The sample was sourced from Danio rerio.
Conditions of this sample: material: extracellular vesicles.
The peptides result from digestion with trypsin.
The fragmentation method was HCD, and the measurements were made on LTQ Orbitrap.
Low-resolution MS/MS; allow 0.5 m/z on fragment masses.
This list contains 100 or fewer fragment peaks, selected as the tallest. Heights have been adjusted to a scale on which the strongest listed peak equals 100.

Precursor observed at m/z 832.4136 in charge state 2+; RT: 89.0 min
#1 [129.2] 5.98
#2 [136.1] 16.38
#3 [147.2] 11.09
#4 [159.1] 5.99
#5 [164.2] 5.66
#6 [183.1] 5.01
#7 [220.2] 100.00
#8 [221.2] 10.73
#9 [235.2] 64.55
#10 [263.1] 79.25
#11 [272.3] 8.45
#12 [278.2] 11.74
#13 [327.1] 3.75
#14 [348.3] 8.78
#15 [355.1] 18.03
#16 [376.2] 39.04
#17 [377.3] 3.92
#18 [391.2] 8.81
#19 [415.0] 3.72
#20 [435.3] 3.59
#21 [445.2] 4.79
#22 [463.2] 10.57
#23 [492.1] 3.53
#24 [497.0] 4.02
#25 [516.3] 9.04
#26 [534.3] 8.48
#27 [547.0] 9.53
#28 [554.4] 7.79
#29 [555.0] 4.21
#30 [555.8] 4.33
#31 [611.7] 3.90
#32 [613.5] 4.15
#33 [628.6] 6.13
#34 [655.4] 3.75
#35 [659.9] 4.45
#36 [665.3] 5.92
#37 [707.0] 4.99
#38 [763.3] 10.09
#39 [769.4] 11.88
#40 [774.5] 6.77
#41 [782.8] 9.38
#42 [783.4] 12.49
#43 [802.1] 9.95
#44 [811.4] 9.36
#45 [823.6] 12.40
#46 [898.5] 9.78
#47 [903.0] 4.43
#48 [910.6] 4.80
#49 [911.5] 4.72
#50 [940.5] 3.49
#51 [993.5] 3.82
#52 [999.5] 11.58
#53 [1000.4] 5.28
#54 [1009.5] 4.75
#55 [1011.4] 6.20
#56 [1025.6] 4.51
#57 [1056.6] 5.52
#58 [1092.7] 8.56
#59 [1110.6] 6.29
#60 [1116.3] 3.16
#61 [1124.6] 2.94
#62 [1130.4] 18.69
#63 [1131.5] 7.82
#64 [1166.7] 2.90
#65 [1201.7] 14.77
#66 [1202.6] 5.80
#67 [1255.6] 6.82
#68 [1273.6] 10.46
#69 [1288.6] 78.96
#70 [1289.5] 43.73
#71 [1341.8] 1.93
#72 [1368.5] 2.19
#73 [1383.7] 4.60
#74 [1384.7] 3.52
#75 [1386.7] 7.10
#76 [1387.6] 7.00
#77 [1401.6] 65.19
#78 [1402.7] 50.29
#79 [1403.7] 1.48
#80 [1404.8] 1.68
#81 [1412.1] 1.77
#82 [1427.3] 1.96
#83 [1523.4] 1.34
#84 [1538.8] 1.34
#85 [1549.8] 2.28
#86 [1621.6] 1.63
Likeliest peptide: (+26.02)-VHLSAMTENTYLMK (75%); alternatively another sequence or form (25%)
Annotation:
y1-H2O: 129.2
imm Y: 136.1
y1: 147.2
a2: 235.2
b2: 263.1
y2: 278.2
a3: 348.3
b3: 376.2
b3 isotope: 377.3
y3: 391.2
a4: 435.3
b4-H2O: 445.2
b4: 463.2
b5-H2O: 516.3
b5: 534.3
y4: 554.4
y5: 655.4
b6: 665.3
y6: 769.4
prec-H2O++: 823.6
y7: 898.5
y8: 999.5
y8 isotope: 1000.4
b9: 1009.5
b10-H2O: 1092.7
b10: 1110.6
y9: 1130.4
y9 isotope: 1131.5
y10: 1201.7
y10 isotope: 1202.6
b11-H2O: 1255.6
b11: 1273.6
y11: 1288.6
y11 isotope: 1289.5
b12-H2O: 1368.5
y12-H2O: 1383.7
b12: 1386.7
b12 isotope: 1387.6
y12: 1401.6
y12 isotope: 1402.7
y13: 1538.8